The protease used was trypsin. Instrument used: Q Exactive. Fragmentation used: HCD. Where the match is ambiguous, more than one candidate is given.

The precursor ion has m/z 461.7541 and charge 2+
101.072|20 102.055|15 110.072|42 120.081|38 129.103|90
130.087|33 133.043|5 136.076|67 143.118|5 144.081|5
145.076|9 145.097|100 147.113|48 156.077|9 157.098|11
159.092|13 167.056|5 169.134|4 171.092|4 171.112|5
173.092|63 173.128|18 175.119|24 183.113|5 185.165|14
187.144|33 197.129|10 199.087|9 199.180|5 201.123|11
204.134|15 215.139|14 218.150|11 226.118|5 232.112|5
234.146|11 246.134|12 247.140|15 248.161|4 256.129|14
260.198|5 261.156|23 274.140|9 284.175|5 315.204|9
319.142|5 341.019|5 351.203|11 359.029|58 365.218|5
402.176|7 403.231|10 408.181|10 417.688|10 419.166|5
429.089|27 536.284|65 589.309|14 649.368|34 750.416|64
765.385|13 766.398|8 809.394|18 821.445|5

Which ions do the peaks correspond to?
120.081 immonium F | 129.103 y(1)-H2O | 130.087 y(1)-NH3 | 145.097 a(2) | 147.113 y(1) | 173.092 b(2) | 201.123 y(2)-NH3 | 218.150 y(2) | 256.129 b(3)-H2O | 274.140 b(3) | 319.142 internal-GNF | 365.218 y(3) | 536.284 y(5) | 649.368 y(6) | 750.416 y(7) | 821.445 y(8)

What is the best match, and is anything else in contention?
TATLGNFAK
Match confidence: high

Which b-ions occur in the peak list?
b2 and b3.